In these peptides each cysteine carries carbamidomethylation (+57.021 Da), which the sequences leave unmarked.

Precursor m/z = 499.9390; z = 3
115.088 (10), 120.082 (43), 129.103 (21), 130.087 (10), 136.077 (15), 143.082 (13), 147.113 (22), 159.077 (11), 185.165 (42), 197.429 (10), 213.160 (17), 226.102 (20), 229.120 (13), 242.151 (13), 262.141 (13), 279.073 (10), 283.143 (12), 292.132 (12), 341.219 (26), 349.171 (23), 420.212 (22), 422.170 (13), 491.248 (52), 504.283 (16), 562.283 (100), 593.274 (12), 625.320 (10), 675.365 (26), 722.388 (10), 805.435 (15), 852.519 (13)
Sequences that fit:
1. VIQYFATIAAASDK [confident, 99%]
PTMs: none; Elemental formula: C69H108N16O21; Monoisotopic mass: 1496.7875 Da; Error: +5.1 ppm; Share of listed intensity explained: 83%; Backbone bonds with an ion: 11 of 13; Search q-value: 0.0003; Precursor neutral mass: 1496.795 Da; Order not shown by the fragments: V1-I2, F5-A6
Fragment ions:
y(6)	562.283
y(5)	491.248
imm F	120.082
a(2)	185.165
b(3)	341.219
y(7)	675.365
y(3)	349.171
y(4)	420.212
y(1)	147.113
y(1)-H2O	129.103
b(2)	213.160
b(4)	504.283
imm Y	136.077
b(7)-H2O	805.435
int AA	143.082
y(2)	262.141
int IQ	242.151
int QY	292.132
int AS	159.077
y(1)-NH3	130.087
int AA-CO	115.088
b(6)	722.388

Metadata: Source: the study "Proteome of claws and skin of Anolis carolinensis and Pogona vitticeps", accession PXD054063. Species in the dataset: Anolis carolinensis and Pogona vitticeps. Proteolytic enzyme: trypsin. MS/MS on Orbitrap Exploris 480, fragmentation by HCD.